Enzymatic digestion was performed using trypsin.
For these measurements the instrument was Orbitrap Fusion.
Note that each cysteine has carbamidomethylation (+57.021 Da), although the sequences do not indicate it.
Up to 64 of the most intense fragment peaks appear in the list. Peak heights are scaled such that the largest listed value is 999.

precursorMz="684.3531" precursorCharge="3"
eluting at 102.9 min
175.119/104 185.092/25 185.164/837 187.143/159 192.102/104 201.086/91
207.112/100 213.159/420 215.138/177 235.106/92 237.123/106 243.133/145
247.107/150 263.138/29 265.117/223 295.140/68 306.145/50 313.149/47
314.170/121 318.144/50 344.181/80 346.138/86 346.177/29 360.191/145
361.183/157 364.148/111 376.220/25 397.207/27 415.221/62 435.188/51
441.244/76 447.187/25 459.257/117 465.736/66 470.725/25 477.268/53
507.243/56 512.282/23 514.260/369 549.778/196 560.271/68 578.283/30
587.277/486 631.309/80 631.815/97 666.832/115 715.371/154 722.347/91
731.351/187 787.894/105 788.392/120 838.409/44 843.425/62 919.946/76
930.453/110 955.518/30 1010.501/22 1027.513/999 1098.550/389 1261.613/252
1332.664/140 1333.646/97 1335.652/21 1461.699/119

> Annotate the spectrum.
175.119 → y1
185.092 → internal PS
185.164 → a2
187.143 → internal TI-CO
201.086 → internal EA
207.112 → internal AY-CO
213.159 → b2
215.138 → internal TI
235.106 → internal AY
237.123 → internal YT-CO
243.133 → internal IE
247.107 → internal YT-H2O
263.138 → internal VY
265.117 → internal YT
295.140 → internal PSQ-H2O
306.145 → internal AYA
313.149 → internal PSQ
314.170 → internal IEA
344.181 → internal TIE
346.138 → internal EAY-H2O
361.183 → y3
364.148 → internal EAY
376.220 → b3
415.221 → internal TIEA
435.188 → internal EAYA
441.244 → internal PSQK
459.257 → b4-H2O
465.736 → y8(2+)
477.268 → b4
507.243 → internal YTIE
514.260 → y9(2+)
549.778 → y10(2+)
587.277 → y5
631.309 → y11(2+)
631.815 → y11(2+) M+1
666.832 → y12(2+)
715.371 → y6
722.347 → y13-H2O(2+)
731.351 → y13(2+)
787.894 → y14(2+)
788.392 → y14(2+) M+1
838.409 → y15(2+)
843.425 → y7
919.946 → y16(2+)
930.453 → y8
1010.501 → y9-NH3
1027.513 → y9
1098.550 → y10
1261.613 → y11
1332.664 → y12
1461.699 → y13

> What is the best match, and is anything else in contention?
LVYTIEAYAPSQKPEGER
Posterior probability: 99%

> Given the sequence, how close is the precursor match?
Expected m/z 684.3530; deviation +0.2 ppm.

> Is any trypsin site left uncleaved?
No missed cleavages.

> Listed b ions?
b2, b3 and b4.